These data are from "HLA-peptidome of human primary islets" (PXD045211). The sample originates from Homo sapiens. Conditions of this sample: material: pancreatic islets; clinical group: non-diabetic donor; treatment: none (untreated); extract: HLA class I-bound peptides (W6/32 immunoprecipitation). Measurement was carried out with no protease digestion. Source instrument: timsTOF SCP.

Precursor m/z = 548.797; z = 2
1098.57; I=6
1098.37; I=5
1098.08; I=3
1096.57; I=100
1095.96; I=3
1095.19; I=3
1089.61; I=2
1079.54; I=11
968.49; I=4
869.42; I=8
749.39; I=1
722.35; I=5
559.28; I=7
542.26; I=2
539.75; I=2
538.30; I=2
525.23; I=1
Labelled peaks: 559.28 (y5+), 722.35 (y6+ +Y), 869.42 (y7+ +F), 968.49 (y8+ +V), 538.30 (b4+), 749.39 (b6+ +PN), 542.26 (y5-NH3+), 1096.57 (precursor+)
Candidate sequences:
* KVFYPNSNK | very strong
Modified residues: none
Chemical formula: C51H77N13O14
Calculated mass: 1095.5713 Da
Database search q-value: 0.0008
Source protein: Piercer of microtubule wall 1 protein (PIERCE1, Q5BN46)
Order not shown by the fragments: P5-N6, S7-K9